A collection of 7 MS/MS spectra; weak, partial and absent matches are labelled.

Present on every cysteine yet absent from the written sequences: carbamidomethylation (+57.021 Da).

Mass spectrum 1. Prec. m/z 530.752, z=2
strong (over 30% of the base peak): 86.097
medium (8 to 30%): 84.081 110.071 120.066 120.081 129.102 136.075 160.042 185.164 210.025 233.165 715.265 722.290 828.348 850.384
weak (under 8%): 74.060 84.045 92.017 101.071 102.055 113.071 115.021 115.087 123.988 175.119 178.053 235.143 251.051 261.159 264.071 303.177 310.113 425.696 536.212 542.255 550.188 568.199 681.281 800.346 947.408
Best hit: IFEEHGDLT
Est. probability: 0.65
Precursor neutral mass: 1059.489 Da
Ions assigned: {"120.07": "y1 +T", "542.26": "y5", "800.35": "y7 +EE", "947.41": "y8 +F", "261.16": "b2 +IF", "828.35": "b7", "102.06": "y1-H2O", "233.17": "a2", "310.11": "internal HGD", "74.06": "imm. T", "84.05": "imm. E-H2O", "86.10": "imm. L/I", "110.07": "imm. H", "120.08": "imm. F"}

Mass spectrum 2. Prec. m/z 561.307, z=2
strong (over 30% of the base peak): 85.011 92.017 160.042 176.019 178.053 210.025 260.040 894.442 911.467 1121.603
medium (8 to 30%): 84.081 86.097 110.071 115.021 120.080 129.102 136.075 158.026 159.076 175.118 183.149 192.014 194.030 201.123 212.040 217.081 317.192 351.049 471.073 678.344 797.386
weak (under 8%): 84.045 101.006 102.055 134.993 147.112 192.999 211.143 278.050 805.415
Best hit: PLPPREDAAR
Est. probability: 0.50
Precursor neutral mass: 1120.599 Da
Ions assigned: {"175.12": "y1 +R", "317.19": "y3 +AA", "911.47": "y8", "211.14": "b2 +PL", "805.42": "b7", "797.39": "y7-NH3", "894.44": "y8-NH3", "183.15": "a2", "1121.60": "precursor", "84.05": "imm. E-H2O", "86.10": "imm. L/I", "102.06": "imm. E"}

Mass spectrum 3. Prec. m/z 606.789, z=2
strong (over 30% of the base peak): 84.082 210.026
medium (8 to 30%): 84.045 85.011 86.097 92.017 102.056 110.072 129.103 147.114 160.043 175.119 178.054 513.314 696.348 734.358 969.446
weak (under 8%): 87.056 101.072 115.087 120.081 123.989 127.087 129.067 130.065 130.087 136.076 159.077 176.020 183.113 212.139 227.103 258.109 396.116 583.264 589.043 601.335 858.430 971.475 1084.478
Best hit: KDTGDIFCTR
Est. probability: 0.90
Modifications: only the fixed ones | Formula: C50H81N15O18S | Calculated mass: 1211.5605 Da | From protein: Desmocollin-1 (DSC1, Q08554) | Protein positions: 189-198 | Precursor neutral mass: 1211.563 Da | Peptide ends: one end was not made by the enzyme
Ions assigned: {"175.12": "y1 +R", "583.26": "y4 +FCT", "696.35": "y5 +I", "969.45": "y8 +TGD", "1084.48": "y9 +D", "227.10": "b2-NH3", "84.08": "imm. K-NH3", "86.10": "imm. L/I", "120.08": "imm. F"}

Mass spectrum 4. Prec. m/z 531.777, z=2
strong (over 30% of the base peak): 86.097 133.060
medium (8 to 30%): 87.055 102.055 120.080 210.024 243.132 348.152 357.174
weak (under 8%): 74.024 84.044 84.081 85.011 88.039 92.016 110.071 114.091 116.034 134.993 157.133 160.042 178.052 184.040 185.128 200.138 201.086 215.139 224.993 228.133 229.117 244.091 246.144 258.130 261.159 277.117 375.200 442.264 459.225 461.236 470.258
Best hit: LENLFEALN
Est. probability: 0.98
Modifications: none | Formula: C48H75N11O16 | Calculated mass: 1061.5393 Da | From protein: Caspase-14 (CASP14, P31944) | Protein positions: 105-113 | Precursor neutral mass: 1061.539 Da | Peptide ends: one end was not made by the enzyme
Ions assigned: {"133.06": "y1 +N", "246.14": "y2 +L", "243.13": "b2 +LE", "357.17": "b3 +N", "470.26": "b4 +L", "116.03": "y1-NH3", "228.13": "y2-H2O", "229.12": "y2-NH3", "215.14": "a2", "442.26": "a4", "157.13": "internal AL-CO", "185.13": "internal AL", "201.09": "internal EA", "244.09": "internal EN", "261.16": "internal LF", "277.12": "internal FE", "348.15": "internal FEA", "375.20": "internal NLF", "461.24": "internal LFEA", "84.04": "imm. E-H2O", "86.10": "imm. L/I", "87.06": "imm. N", "102.06": "imm. E", "120.08": "imm. F"}

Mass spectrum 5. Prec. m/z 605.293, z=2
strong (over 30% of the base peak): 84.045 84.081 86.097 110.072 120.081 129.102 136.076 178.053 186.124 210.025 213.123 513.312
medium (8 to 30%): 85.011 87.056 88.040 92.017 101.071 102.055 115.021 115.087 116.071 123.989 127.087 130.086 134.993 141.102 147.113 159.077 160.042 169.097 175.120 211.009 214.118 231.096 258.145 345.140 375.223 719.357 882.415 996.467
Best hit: NVNYTQDLDK
Est. probability: 0.80
Precursor neutral mass: 1208.571 Da
Ions assigned: {"147.11": "y1 +K", "375.22": "y3 +LD", "719.36": "y6 +TQD", "882.42": "y7 +Y", "996.47": "y8 +N", "214.12": "b2 +NV", "129.10": "y1-H2O", "130.09": "y1-NH3", "87.06": "a1", "186.12": "a2", "345.14": "internal TQD", "84.05": "imm. Q-NH3", "84.08": "imm. K-NH3", "86.10": "imm. L/I", "88.04": "imm. D", "101.07": "imm. Q", "136.08": "imm. Y"}

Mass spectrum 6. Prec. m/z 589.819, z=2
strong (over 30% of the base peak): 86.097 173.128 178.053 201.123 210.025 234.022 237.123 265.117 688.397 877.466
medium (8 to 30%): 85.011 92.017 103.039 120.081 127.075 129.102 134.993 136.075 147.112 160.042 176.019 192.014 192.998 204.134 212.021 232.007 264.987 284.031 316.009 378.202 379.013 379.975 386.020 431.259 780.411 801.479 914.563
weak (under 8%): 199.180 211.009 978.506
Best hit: SITPLEDLYK
Est. probability: 0.75
Precursor neutral mass: 1177.623 Da
Ions assigned: {"147.11": "y1 +K", "780.41": "y6", "877.47": "y7 +P", "978.51": "y8 +T", "201.12": "b2 +SI", "129.10": "y1-H2O", "173.13": "a2", "86.10": "imm. L/I", "136.08": "imm. Y"}

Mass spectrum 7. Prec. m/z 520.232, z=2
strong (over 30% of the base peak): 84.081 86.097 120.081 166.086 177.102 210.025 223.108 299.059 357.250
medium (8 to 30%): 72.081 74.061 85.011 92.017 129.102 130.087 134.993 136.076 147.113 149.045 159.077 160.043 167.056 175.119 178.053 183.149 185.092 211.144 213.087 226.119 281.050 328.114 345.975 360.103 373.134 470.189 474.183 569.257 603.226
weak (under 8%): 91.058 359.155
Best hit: N(+0.98)KDDELTGF
Est. probability: 0.85
Modifications: deamidation on N1 | Formula: C44H66N10O19 | Calculated mass: 1038.4506 Da | From protein: Cystatin-A (CSTA, P01040) | Protein positions: 90-98 | Precursor neutral mass: 1038.449 Da
Ions assigned: {"166.09": "y1 +F", "223.11": "y2 +G", "359.16": "b3 +N(+0.98)KD", "474.18": "b4 +D", "603.23": "b5 +E", "226.12": "b2-H2O", "360.10": "internal DDE", "74.06": "imm. T", "84.08": "imm. K-NH3", "86.10": "imm. L/I", "120.08": "imm. F"}

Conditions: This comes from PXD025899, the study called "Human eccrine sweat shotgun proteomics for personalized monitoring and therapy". Taxonomy: Homo sapiens. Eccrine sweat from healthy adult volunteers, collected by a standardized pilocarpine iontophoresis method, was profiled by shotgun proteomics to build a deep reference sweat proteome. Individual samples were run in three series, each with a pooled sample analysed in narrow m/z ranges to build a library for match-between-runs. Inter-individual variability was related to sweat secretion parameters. Proteolysis was carried out with trypsin. Mass spectrometer used: Q Exactive Plus. The software merged each recognised isotope cluster into one peak at charge 1.